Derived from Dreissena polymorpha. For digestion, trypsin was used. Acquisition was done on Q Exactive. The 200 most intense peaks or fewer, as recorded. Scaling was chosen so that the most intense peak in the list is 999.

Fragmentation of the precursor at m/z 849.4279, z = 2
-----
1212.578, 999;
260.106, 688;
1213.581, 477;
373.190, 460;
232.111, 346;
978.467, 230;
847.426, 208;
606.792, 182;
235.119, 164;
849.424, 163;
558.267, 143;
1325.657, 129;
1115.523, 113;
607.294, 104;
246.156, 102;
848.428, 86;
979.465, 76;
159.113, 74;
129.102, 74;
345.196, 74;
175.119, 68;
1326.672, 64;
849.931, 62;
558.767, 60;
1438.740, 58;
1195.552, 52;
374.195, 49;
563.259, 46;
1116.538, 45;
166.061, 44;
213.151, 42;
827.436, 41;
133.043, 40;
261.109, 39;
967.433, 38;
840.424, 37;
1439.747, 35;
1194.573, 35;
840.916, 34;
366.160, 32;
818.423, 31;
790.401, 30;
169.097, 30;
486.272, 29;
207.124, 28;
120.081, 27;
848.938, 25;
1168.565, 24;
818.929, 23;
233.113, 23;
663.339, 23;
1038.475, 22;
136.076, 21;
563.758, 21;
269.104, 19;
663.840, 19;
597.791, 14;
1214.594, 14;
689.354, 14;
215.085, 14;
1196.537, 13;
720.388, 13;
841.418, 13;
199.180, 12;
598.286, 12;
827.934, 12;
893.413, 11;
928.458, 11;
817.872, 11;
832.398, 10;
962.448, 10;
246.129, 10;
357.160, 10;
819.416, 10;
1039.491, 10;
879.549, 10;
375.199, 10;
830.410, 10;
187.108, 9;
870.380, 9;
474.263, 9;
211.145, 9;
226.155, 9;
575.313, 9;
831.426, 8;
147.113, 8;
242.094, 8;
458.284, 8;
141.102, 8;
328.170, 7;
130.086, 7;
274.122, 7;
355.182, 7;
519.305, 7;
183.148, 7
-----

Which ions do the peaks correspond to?
175.119 y1 +R; 246.156 y2 +A; 474.263 y4 +VE; 575.313 y5 +T; 689.354 y6 +N; 790.401 y7 +T; 847.426 y8 +G; 978.467 y9 +M; 1115.523 y10 +H; 558.267 y10²⁺; 1212.578 y11 +P; 606.792 y11²⁺; 1325.657 y12 +L; 663.339 y12²⁺; 1438.740 y13 +I; 260.106 b2 +C[+57.0215]V; 373.190 b3 +I; 486.272 b4 +L; 720.388 b6 +PH; 1194.573 y11-H2O; 1195.552 y11-NH3; 597.791 y11-H2O²⁺; 242.094 b2-H2O; 355.182 b3-H2O; 133.043 a1; 232.111 a2; 345.196 a3; 840.424 prec-H2O²⁺; 840.916 prec-NH3²⁺; 849.424 prec²⁺; 183.148 int. LP-CO; 207.124 int. PH-CO; 211.145 int. LP; 235.119 int. PH; 269.104 int. HM; 366.160 int. PHM; 233.113 a2 M+1; 261.109 b2 M+1; 374.195 b3 M+1; 375.199 b3 M+2; 558.767 y10²⁺ M+1; 607.294 y11²⁺ M+1; 663.840 y12²⁺ M+1; 841.418 prec-NH3²⁺ M+1; 848.428 y8 M+1; 849.931 prec²⁺ M+1; 979.465 y9 M+1; 1213.581 y11 M+1; 1214.594 y11 M+2; 1439.747 y13 M+1

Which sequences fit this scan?
C[+57.0215]VILPHMGTNTVEAR, 99%

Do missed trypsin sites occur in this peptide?
No missed cleavages.